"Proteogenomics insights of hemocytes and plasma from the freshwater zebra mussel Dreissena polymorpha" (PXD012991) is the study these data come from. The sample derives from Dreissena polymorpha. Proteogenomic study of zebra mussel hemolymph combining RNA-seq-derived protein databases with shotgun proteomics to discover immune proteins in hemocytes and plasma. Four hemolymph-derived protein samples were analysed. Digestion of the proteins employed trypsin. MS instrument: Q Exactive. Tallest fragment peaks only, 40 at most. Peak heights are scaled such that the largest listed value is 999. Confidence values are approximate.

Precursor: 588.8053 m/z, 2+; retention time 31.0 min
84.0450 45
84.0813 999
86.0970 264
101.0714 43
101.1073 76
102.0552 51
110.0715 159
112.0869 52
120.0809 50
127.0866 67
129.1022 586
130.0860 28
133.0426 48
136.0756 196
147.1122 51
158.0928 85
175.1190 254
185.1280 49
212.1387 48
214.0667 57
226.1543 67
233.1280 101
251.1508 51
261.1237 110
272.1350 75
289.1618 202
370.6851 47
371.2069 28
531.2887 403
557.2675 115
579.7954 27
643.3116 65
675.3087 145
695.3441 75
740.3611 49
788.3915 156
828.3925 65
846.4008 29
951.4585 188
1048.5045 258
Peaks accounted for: 175.1190 is y1, 675.3087 is y5, 788.3915 is y6, 951.4585 is y7, 1048.5045 is y8, 226.1543 is b2, 158.0928 is y1-NH3, 371.2069 is b3-H2O, 101.1073 is a1, 579.7954 is precursor-H2O^2, 84.0813 is immonium K-NH3, 86.0970 is immonium L/I, 112.0869 is immonium R-NH3, 136.0756 is immonium Y
Assignment: KPYIYSYSR
Estimated confidence: near certain
Calculated monoisotopic mass: 1175.5975 Da | Precursor error: -1.2 ppm | Intensity explained: 51% | Protein: glutamate--tRNA ligase (DPMN_099583, A0A9D4LF73) | Protein's organism: Dreissena polymorpha | Neutral mass: 1175.596 Da | Residues the ladder does not order: Y5-S8